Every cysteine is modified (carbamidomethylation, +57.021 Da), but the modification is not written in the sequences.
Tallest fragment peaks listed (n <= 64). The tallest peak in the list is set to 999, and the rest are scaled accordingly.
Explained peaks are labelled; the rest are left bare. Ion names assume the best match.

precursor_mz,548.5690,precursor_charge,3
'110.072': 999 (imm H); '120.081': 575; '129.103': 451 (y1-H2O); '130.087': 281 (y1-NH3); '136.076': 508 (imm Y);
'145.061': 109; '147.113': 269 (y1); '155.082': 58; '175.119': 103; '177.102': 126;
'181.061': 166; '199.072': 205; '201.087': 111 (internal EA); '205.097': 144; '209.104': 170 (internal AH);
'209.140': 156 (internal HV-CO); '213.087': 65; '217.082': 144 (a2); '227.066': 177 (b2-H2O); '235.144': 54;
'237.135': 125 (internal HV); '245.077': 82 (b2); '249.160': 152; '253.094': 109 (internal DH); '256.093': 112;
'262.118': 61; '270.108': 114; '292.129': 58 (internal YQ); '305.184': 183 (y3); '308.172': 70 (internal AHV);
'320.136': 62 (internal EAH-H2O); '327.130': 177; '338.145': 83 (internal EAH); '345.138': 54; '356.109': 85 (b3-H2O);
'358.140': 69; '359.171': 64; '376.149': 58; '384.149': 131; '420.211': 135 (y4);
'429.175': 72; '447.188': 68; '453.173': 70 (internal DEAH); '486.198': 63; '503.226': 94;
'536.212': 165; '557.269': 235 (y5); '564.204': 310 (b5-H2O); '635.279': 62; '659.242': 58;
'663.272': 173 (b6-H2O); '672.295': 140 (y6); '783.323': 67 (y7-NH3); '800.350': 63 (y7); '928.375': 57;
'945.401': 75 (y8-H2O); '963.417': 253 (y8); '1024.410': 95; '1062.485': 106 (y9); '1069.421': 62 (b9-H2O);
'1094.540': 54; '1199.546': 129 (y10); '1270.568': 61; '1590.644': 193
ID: EDEAHVYQDHDGTK (99%)
Modifications: none; Chemical formula: C68H98N20O28; Calculated monoisotopic mass: 1642.6859 Da; Precursor error: -0.5 ppm; Intensity explained: 62%; Termini: one end was not made by the enzyme; Residues the ladder does not order: E1-D2, E3-A4, G12-T13

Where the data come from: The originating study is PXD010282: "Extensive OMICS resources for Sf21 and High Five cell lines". Organisms in this study: Spodoptera frugiperda and Trichoplusia ni. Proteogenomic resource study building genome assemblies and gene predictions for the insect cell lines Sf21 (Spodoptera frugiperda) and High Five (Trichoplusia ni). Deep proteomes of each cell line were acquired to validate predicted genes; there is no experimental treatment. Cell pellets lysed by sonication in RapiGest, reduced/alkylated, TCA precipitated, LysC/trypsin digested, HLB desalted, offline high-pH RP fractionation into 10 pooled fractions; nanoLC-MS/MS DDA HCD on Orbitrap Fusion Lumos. Protease used: trypsin. These are deconvoluted peaks, so an ion of higher charge, the precursor included, can appear at its 1+ m/z.